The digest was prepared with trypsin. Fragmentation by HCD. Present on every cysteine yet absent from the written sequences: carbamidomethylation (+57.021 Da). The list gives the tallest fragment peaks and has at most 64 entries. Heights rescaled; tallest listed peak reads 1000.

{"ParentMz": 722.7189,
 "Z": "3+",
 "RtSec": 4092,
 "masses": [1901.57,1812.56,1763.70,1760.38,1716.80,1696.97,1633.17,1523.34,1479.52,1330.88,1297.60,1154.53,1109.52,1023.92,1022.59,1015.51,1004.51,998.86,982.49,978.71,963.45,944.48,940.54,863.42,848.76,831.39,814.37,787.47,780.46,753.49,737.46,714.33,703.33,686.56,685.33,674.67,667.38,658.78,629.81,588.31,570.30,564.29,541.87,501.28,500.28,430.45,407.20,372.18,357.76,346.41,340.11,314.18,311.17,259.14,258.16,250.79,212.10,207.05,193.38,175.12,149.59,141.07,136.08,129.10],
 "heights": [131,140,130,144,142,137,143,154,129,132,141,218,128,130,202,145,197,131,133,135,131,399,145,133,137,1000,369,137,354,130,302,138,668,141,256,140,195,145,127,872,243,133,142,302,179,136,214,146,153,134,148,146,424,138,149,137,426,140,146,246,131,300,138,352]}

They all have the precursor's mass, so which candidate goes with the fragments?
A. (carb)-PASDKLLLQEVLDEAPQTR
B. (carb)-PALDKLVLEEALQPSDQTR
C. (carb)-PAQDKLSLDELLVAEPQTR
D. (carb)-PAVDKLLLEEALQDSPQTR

Candidate D, (carb)-PAVDKLLLEEALQDSPQTR. How many b and y ions does each candidate match? 4 for A, 9 for B, 4 for C and 13 for D.

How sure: near certain, 99%
Assigned peaks: y7 at 831.39, y5 at 588.31, y6 at 703.33, b2 at 212.10, b3 at 311.17, y8 at 944.48, y7-17 at 814.37, b7 at 780.46, y4 at 501.28, b1 at 141.07, y6-18 at 685.33, y1 at 175.12, y5-18 at 570.30, y7-18^2 at 407.20, b9 at 1022.59, b6 at 667.38, y2-18 at 258.16, int. LEE at 372.18, y9 at 1015.51, y2-17 at 259.14